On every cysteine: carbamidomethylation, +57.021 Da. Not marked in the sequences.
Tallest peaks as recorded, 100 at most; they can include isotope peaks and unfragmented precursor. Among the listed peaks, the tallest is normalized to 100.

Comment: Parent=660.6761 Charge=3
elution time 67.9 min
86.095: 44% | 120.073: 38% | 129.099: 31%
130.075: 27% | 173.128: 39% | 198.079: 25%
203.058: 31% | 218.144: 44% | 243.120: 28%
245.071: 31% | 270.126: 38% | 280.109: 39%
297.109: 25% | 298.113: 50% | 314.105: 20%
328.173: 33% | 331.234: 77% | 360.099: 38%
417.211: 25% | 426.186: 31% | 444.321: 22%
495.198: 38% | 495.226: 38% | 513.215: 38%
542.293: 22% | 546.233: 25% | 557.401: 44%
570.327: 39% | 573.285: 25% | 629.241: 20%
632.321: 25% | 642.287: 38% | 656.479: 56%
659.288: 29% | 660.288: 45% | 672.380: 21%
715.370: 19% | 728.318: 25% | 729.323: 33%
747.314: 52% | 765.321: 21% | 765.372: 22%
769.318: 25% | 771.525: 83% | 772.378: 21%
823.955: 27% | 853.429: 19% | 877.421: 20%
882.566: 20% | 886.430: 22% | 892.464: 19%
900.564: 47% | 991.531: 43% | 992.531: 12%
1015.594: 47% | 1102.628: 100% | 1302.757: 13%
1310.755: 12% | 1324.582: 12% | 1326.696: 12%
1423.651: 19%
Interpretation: EWQSFSLSDEDVLILAK 99%
Formula: C90H138N20O30; Precursor mass error: +8.9 ppm; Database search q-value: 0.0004; Organism: Helicobacter pylori; Precursor neutral mass: 1979.006 Da; Stretches of unproven order: E1-F5, A16-K17
Assigned peaks: 1102.628 is y10 | 771.525 is y7 | 331.234 is y3 | 656.479 is y6 | 747.314 is b6-H2O | 298.113 is b2-H2O | 1015.594 is y9 | 900.564 is y8 | 86.095 is immonium L/I | 218.144 is y2 | 557.401 is y5 | 513.215 is b4-H2O | 426.186 is b3-H2O | 823.955 is y15-H2O 2+ | 444.321 is y4 | 765.321 is b6 | 882.566 is y8-H2O | 1423.651 is b12 | 1302.757 is y12 | 1324.582 is b11

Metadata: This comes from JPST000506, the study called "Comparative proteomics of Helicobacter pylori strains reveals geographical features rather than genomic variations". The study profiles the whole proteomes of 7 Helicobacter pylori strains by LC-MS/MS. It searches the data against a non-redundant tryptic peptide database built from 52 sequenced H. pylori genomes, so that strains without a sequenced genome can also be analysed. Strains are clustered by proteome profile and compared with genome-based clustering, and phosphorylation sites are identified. Conditions of this sample: organism: Helicobacter pylori. Proteins were proteolysed with trypsin.